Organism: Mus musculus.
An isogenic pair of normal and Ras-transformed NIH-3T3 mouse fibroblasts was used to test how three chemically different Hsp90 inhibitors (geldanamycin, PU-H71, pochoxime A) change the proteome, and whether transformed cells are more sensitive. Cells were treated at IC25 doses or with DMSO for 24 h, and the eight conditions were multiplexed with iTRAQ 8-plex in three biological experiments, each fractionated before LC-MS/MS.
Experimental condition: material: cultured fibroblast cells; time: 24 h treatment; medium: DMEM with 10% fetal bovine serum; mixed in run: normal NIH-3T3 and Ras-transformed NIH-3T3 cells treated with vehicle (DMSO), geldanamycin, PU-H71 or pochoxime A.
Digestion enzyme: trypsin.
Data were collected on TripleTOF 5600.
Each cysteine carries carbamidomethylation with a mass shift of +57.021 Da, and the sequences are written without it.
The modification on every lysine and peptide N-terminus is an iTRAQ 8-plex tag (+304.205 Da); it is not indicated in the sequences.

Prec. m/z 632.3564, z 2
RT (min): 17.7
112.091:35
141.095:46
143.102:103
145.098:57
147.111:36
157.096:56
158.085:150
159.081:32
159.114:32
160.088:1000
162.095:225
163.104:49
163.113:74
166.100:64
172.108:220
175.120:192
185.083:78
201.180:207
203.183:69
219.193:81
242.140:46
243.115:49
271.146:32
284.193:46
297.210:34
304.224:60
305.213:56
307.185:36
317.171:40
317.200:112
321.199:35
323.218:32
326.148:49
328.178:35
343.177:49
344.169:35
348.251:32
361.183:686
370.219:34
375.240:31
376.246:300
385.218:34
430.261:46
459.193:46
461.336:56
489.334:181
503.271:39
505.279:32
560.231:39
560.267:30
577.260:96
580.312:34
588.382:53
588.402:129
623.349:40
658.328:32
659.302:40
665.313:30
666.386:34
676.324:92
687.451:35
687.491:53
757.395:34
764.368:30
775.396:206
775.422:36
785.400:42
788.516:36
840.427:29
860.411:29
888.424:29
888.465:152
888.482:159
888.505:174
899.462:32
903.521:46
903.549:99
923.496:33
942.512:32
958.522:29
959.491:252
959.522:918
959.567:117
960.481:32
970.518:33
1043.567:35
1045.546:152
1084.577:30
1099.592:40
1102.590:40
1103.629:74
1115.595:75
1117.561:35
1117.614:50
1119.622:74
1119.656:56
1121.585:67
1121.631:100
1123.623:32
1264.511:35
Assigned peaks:
175.120	y_1
305.213	intact tag
343.177	y_3-H2O
348.251	a_1
361.183	y_3
376.246	b_1
461.336	a_2
489.334	b_2
560.231	y_5-NH3
577.260	y_5
588.402	b_3
623.349	precursor-H2O 2+
658.328	y_6-H2O
659.302	y_6-NH3
676.324	y_6
757.395	y_7-H2O
775.396	y_7
788.516	b_5
888.482	y_8
903.549	b_6
Assignment: AIVVTDGER (0.90)
Modifications: only the fixed ones
Precursor mass error: -12.2 ppm
Intensity explained: 28%
Protein match: NADP-dependent malic enzyme (Me1, P06801)
Species: Mus musculus
Neutral mass: 1262.698 Da
Residues whose order the peaks leave open: G7-E8